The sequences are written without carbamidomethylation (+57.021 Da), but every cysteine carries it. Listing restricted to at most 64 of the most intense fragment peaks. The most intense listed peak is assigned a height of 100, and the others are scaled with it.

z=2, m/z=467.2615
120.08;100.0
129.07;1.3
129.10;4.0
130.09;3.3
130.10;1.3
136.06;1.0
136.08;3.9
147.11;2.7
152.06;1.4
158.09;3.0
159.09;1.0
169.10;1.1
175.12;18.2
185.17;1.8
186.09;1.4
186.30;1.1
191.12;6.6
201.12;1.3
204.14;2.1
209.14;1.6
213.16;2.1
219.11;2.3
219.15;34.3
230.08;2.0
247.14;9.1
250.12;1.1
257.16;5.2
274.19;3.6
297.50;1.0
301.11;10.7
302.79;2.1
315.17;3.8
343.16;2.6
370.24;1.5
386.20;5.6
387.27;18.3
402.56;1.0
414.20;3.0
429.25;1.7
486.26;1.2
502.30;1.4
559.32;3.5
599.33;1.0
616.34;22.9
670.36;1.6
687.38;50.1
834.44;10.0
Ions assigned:
imm. F	120.08
y7	687.38
a2	219.15
y6	616.34
y3	387.27
y1	175.12
int(AGGD)	301.11
y8	834.44
b2	247.14
int(FA-CO)	191.12
y2-NH3	257.16
y2	274.19
y5	559.32
y1-NH3	158.09
int(GGDI)	343.16
int(FA)	219.11
int(IV)	213.16
int(GGD)	230.08
int(IV-CO)	185.17
y3-NH3	370.24
int(AGG)	186.09
y4	502.30
int(AG)	129.07
Top candidate: VFAGGDIVR (secure, 99%)
Mods: none
Elemental formula: C42H68N12O12
Calculated mass: 932.5080 Da
Error: +0.5 ppm
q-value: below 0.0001
From protein: Glutamate synthase [NADPH] small chain (gltD, B4EXM6)
Organism: Proteus mirabilis
Order not shown by the fragments: none

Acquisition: Species in the dataset: Candida albicans and Proteus mirabilis HI4320. Conditions of this sample: strain: HI4320; medium: KBM cell culture medium; treatment: none (unconditioned medium); time: 5 h. For digestion, trypsin was used. Instrument | Q Exactive HF.